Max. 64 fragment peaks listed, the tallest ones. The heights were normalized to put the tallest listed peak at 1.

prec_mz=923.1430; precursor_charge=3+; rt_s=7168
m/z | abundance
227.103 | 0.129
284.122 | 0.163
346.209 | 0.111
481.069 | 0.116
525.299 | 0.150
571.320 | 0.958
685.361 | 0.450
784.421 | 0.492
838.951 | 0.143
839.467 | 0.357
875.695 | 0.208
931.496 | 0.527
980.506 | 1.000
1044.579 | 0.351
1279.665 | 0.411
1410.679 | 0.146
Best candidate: GEKPGEIKPETSDNLQLFVNPGAAQK
Chance of being right: 90%
Modified residues: none
Precursor mass error: -4.2 ppm
Share of listed intensity explained: 65%
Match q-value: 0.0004
Taxon: Pseudomonas aeruginosa
Measured neutral mass: 2766.407 Da
Order not fixed by the main ion series: G1-K8, P9-Q16, P21-A23, A24-K26
Peak labels: {"227.103": "internal-PE", "284.122": "internal-PGE", "346.209": "y3", "525.299": "internal-PGEIK", "571.320": "y6", "685.361": "y7", "784.421": "y8", "839.467": "b8", "931.496": "y9", "1044.579": "y10"}

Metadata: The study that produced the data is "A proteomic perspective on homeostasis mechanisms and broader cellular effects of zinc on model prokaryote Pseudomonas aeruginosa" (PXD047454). This one is from Pseudomonas aeruginosa PAO1. The sample: material: cells; medium: M9 minimal medium; time: 16 h (mid-log phase). Digestion was done with trypsin. Acquisition was done on Q Exactive.